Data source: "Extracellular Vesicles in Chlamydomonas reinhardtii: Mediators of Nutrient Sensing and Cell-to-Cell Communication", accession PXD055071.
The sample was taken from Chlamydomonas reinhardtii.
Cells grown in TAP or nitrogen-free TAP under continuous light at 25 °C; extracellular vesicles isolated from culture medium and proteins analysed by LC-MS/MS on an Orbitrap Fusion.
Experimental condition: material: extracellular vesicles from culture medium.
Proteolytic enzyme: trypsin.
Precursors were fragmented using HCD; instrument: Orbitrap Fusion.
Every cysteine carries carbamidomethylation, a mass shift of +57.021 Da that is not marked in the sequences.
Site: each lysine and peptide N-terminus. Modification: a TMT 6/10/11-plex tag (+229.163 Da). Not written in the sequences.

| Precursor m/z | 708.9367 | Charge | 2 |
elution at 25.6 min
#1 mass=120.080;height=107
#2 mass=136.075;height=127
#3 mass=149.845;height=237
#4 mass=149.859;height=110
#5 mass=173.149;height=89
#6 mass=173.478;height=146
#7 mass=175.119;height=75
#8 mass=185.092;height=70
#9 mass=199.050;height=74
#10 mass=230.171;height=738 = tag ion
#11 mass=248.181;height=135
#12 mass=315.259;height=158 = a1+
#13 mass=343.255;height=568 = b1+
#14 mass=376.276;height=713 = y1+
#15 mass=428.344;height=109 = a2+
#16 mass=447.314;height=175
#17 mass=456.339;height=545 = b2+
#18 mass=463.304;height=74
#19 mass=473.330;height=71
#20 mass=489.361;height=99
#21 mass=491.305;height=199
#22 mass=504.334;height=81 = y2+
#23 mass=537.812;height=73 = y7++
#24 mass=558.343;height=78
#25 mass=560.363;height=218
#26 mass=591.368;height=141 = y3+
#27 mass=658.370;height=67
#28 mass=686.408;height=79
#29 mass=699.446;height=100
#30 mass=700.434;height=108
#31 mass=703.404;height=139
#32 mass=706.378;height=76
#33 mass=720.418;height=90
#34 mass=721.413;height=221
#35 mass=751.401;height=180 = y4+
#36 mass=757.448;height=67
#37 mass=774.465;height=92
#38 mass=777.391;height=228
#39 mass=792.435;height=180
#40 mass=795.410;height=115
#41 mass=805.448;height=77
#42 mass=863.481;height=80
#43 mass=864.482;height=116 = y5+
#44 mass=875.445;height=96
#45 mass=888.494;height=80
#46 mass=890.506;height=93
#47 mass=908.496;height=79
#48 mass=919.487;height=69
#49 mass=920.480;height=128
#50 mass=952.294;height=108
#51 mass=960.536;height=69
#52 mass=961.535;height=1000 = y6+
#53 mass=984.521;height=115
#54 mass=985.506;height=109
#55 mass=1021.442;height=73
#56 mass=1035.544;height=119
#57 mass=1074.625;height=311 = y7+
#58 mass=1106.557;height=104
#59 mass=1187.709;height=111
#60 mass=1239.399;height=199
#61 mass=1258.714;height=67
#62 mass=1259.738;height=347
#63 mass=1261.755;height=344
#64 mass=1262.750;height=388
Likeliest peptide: LLPLCSQK
How sure: almost certain, 99%
Formula: C58[13C]8H115N13[15N]2O16S
Calculated mass: 1415.8576 Da
Error: +0.9 ppm
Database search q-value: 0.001
Measured neutral mass: 1415.859 Da